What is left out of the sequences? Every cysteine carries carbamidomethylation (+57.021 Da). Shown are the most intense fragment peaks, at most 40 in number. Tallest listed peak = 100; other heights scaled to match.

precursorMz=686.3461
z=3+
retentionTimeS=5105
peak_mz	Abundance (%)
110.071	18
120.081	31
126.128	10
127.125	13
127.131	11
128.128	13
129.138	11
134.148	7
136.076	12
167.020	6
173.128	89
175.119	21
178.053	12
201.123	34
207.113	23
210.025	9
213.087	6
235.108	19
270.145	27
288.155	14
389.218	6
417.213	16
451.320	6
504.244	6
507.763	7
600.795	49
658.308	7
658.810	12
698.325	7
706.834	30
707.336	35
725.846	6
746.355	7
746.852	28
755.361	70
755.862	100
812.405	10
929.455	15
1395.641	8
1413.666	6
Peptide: SISFIPPDGEFELMRYR [secure, 99%]
Monoisotopic mass: 2056.0088 Da
Precursor mass error: +3.7 ppm
Share of listed intensity explained: 78%
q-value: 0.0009
Observed mass: 2056.016 Da
Peaks accounted for:
175.12 y1 +R
507.76 y7++
600.80 y9++ +GE
658.31 y10++ +D
706.83 y11++ +P
755.36 y12++ +P
201.12 b2 +SI
288.16 b3 +S
1395.64 y11-NH3
698.33 y11-NH3++
746.36 y12-H2O++
746.85 y12-NH3++
270.15 b3-H2O
417.21 b4-H2O
173.13 a2
207.11 int. SF-CO
213.09 int. PD
235.11 int. SF
120.08 imm(F)
136.08 imm(Y)
707.34 y11++ M+1
755.86 y12++ M+1

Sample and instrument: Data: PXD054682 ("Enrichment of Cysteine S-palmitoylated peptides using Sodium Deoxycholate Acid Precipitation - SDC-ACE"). The study's record names Acyrthosiphon pisum and Mus musculus. Experimental condition: material: tissue membrane protein fraction (pooled TMT mix of six tissues); tmt channels: kidney, heart, brain, liver, brown adipose tissue, white adipose tissue (2 replicates each), tissue mixture; extract: SDC-ACE enriched de-palmitoylated peptides; method: TMTpro labelling, high pH RP fractionation, Orbitrap Exploris 480, HCD; fraction: high pH fraction 01. Digestion protease: trypsin. MS2 fragmentation method: HCD.